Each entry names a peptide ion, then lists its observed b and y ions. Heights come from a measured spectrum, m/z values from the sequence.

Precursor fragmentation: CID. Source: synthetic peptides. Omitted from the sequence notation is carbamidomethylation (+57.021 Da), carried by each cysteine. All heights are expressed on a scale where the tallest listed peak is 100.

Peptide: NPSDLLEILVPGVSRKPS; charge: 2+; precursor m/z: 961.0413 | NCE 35
```text
(414.162 2) b4
(527.246 2) b5
(574.331 4) y5
(640.330 3) b6
(730.421 2) y7
(754.464 5) y14++
(769.373 11) b7
(795.946 3) b15++
(811.977 1) y15++
(827.473 100) y8
(855.493 6) y16++
(859.994 9) b16++
(882.457 15) b8
(904.020 6) y17++
(908.520 4) b17++
(926.542 23) y9
(995.541 16) b9
(1039.626 20) y10
(1094.609 18) b10
(1152.710 17) y11
(1281.753 9) y12
(1394.837 3) y13
(1507.921 2) y14
(1718.980 12) b16
```

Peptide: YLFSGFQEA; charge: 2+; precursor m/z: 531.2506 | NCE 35
```text
(219.098 24) y2
(277.155 8) b2
(347.156 68) y3
(424.223 57) b3
(494.225 46) y4
(511.255 30) b4
(551.246 8) y5
(568.277 14) b5
(638.278 62) y6
(715.345 89) b6
(785.346 11) y7
(843.404 100) b7
(972.446 49) b8
```

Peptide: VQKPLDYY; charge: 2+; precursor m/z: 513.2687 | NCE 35
```text
(182.081 21) y1
(228.134 40) b2
(345.145 29) y2
(356.229 5) b3
(422.732 37) b7++
(460.171 3) y3
(463.735 9) y7++
(566.366 7) b5
(670.308 40) y5
(681.393 28) b6
(798.403 100) y6
(844.456 41) b7
(926.462 8) y7
```

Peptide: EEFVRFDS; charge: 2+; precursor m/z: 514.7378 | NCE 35
```text
(221.077 10) y2
(259.092 7) b2
(262.627 2) y4++
(312.161 1) y5++
(368.145 13) y3
(385.695 23) y6++
(404.703 2) b6++
(406.161 6) b3
(450.217 14) y7++
(462.217 45) b7++
(505.229 56) b4
(524.246 100) y4
(623.315 29) y5
(661.330 17) b5
(770.383 27) y6
(808.399 2) b6
(899.426 3) y7
(923.426 6) b7
```

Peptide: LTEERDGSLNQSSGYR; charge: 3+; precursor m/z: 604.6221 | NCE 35
```text
(175.119 2) y1
(215.139 10) b2
(241.622 2) y4++
(315.166 2) b5++
(338.182 3) y2
(344.182 1) b3
(349.167 3) y6++
(372.680 3) b6++
(395.204 11) y3
(401.190 1) b7++
(406.188 12) y7++
(444.707 4) b8++
(462.730 5) y8++
(473.224 2) b4
(482.236 37) y4
(501.249 12) b9++
(506.246 6) y9++
(534.757 5) y10++
(558.270 19) b10++
(569.268 70) y5
(622.299 25) b11++
(629.325 5) b5
(665.815 17) b12++
(670.321 4) y12++
(697.326 33) y6
(709.331 3) b13++
(734.842 15) y13++
(737.842 1) b14++
(744.352 5) b6
(799.364 100) y14++
(801.374 5) b7
(811.369 26) y7
(819.374 3) b15++
(849.888 29) y15++
(888.406 9) b8
(924.453 2) y8
(1001.490 14) b9
(1068.507 3) y10
(1115.533 6) b10
```

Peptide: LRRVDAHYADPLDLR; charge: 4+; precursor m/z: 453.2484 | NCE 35
```text
(135.600 1) b2++
(175.119 1) y1
(288.203 21) y2
(307.187 20) y5++
(320.698 2) b5++
(337.854 7) b8+++
(361.533 14) b9+++
(364.701 3) y6++
(400.219 100) y7++
(403.230 10) y3
(424.746 18) b7++
(426.294 2) b3
(432.227 8) b11+++
(469.921 1) b12+++
(506.278 6) b8++
(508.264 45) b13+++
(516.314 4) y4
(541.796 9) b9++
(550.280 1) y9++
(599.310 29) b10++
(613.367 24) y5
(647.836 7) b11++
(728.394 6) y6
```

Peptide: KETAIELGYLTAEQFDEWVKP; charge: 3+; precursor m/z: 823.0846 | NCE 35
```text
(244.166 4) y2
(529.313 2) y4
(543.314 2) b5
(658.356 2) y5
(672.356 1) b6
(675.322 1) y11++
(710.372 3) b13++
(773.383 3) y6
(774.401 4) b14++
(785.440 7) b7
(847.935 1) b15++
(905.449 4) b16++
(920.451 2) y7
(969.970 2) b17++
(1005.525 2) b9
(1048.510 3) y8
(1055.031 2) y18++
(1063.010 4) b18++
(1105.554 4) y19++
(1112.544 100) b19++
(1118.609 2) b10
(1170.076 1) y20++
(1176.592 66) b20++
(1177.552 28) y9
(1219.657 1) b11
```

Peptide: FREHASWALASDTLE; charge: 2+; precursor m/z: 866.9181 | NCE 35
```text
(261.145 1) y2
(304.177 3) b2
(362.192 2) y3
(433.219 2) b3
(477.219 2) y4
(493.236 4) b8++
(549.778 5) b9++
(564.251 7) y5
(570.278 5) b4
(585.296 9) b10++
(628.812 5) b11++
(635.288 10) y6
(641.315 12) b5
(650.812 4) y12++
(686.326 23) b12++
(715.333 11) y13++
(728.347 46) b6
(736.849 57) b13++
(748.372 17) y7
(793.392 100) b14++
(819.409 12) y8
(914.427 22) b7
(985.464 17) b8
(1005.489 5) y9
(1092.521 2) y10
(1098.548 39) b9
(1163.558 1) y11
(1169.585 34) b10
(1256.617 6) b11
(1300.617 3) y12
(1371.644 10) b12
(1429.659 1) y13
(1472.692 4) b13
```

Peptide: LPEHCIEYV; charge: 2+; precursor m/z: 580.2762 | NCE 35
```text
(281.150 36) y2
(375.684 1) b6++
(410.192 4) y3
(440.205 11) b7++
(477.246 5) b4
(521.737 100) b8++
(523.276 3) y4
(523.734 10) y8++
(637.276 5) b5
(683.307 1) y5
(750.360 22) b6
(879.403 76) b7
(1042.466 17) b8
```

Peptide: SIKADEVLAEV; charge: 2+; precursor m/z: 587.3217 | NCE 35
```text
(201.123 8) b2
(247.129 7) y2
(318.166 8) y3
(329.218 4) b3
(428.742 7) b8++
(431.250 11) y4
(464.261 25) b9++
(515.282 6) b5
(528.782 100) b10++
(530.318 5) y5
(543.806 1) y10++
(644.325 6) b6
(659.361 1) y6
(743.393 19) b7
(845.425 3) y8
(856.477 31) b8
(927.515 31) b9
(973.520 4) y9
(1056.557 9) b10
```

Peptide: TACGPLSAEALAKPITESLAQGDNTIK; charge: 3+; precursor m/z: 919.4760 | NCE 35
```text
(333.123 3) b3
(361.245 1) y3
(390.144 4) b4
(423.719 1) y8++
(475.287 8) y4
(480.261 3) y9++
(523.777 3) y10++
(588.299 3) y11++
(590.314 9) y5
(600.281 4) b6
(635.827 3) b13++
(638.823 4) y12++
(647.336 44) y6
(684.353 3) b14++
(687.313 5) b7
(695.365 3) y13++
(740.895 10) b15++
(743.891 32) y14++
(758.350 13) b8
(775.394 38) y7
(791.419 4) b16++
(807.938 44) y15++
(843.457 18) y16++
(846.432 71) y8
(855.940 10) b17++
(887.393 14) b9
(899.456 25) b18++
(935.518 14) y18++
(955.998 8) b19++
(958.430 9) b10
(959.516 19) y9
(991.517 14) b20++
(1000.039 30) y19++
(1035.557 44) y20++
(1046.548 26) y10
(1055.546 19) b21++
(1071.514 14) b11
(1079.073 31) y21++
(1135.616 4) y22++
(1141.570 9) b23++
(1142.551 21) b12
(1175.590 10) y11
(1184.142 61) y23++
(1198.592 9) b24++
(1212.653 100) y24++
(1249.116 4) b25++
(1270.646 10) b13
(1276.638 9) y12
(1292.668 64) y25++
(1305.658 13) b26++
(1328.187 1) y26++
(1480.783 3) b15
(1486.775 17) y14
(1614.870 1) y15
```

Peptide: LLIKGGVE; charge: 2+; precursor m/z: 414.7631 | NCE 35
```text
(148.060 3) y1
(227.175 38) b2
(234.681 1) b4++
(340.259 3) b3
(341.237 1) b7++
(361.172 2) y4
(489.267 8) y5
(602.351 100) y6
(681.466 9) b7
(715.435 4) y7
```

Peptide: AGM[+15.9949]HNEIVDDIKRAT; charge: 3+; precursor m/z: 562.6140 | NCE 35
```text
(294.695 100) y5++
(347.204 17) y3
(352.208 50) y6++
(385.169 17) b7++
(409.722 33) y7++
(413.160 17) b4
(434.703 8) b8++
(459.256 33) y8++
(475.299 75) y4
(492.216 25) b9++
(515.798 33) y9++
(527.203 25) b5
(549.730 67) b10++
(580.320 17) y10++
(588.383 17) y5
(637.341 42) y11++
(656.246 25) b6
(703.410 25) y6
(705.870 100) y12++
(769.330 50) b7
(779.388 8) y13++
(783.888 33) b14++
(818.437 58) y7
(868.398 25) b8
(917.505 25) y8
(983.425 17) b9
(1098.452 25) b10
```